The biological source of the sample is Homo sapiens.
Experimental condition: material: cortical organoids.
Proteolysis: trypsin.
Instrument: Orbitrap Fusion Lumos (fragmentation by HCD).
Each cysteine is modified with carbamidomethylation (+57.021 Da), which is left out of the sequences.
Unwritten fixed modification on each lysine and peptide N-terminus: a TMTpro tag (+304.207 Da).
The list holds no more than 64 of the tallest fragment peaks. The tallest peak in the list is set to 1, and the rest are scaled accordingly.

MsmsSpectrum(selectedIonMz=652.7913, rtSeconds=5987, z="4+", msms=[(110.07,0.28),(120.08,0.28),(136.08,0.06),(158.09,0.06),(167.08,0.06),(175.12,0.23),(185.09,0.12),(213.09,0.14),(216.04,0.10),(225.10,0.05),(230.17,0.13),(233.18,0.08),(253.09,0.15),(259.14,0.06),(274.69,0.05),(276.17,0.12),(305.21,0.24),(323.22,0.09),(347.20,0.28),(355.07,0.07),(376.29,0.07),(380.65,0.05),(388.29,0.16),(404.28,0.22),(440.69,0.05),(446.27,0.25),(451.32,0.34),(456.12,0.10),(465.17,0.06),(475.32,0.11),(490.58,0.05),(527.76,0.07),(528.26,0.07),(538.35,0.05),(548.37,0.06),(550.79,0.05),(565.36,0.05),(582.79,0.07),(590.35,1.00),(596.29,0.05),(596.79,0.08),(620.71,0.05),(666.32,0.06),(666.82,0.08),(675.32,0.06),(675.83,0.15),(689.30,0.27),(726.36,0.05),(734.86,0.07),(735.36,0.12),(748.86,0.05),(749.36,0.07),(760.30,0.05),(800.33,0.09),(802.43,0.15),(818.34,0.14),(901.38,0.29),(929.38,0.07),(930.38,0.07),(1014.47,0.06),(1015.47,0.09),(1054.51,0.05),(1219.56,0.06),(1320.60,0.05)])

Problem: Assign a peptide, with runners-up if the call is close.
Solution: VADPDHDHTGFLT(+79.97)EY(+79.97)VATR (prob. 0.99)

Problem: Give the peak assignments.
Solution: 175.12 [y1], 276.17 [y2], 347.20 [y3], 446.27 [y4], 689.30 [y5], 818.34 [y6], 404.28 [b1], 475.32 [b2], 590.35 [b3], 802.43 [b5], 1054.51 [b7], 527.76 [b7^2], 596.29 [b8^2], 675.32 [b10^2], 748.86 [b11^2], 158.09 [y1-17], 259.14 [y2-17], 800.33 [y6-18], 901.38 [y7-98], 1014.47 [y8-98], 666.32 [b10-18^2], 376.29 [a1], 185.09 [DP-28 internal], 213.09 [DP internal], 225.10 [DH-28 internal], 253.09 [DH internal], 465.17 [DPDH internal], 110.07 [imm. H], 120.08 [imm. F], 136.08 [imm. Y], 216.04 [imm. Y(ph)], 305.21 [intact tag], 528.26 [b7^2 iso1], 666.82 [b10-18^2 iso1], 749.36 [b11^2 iso1]

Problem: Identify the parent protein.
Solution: Mitogen-activated protein kinase 1 (MAPK1, P28482), residues 173 to 191.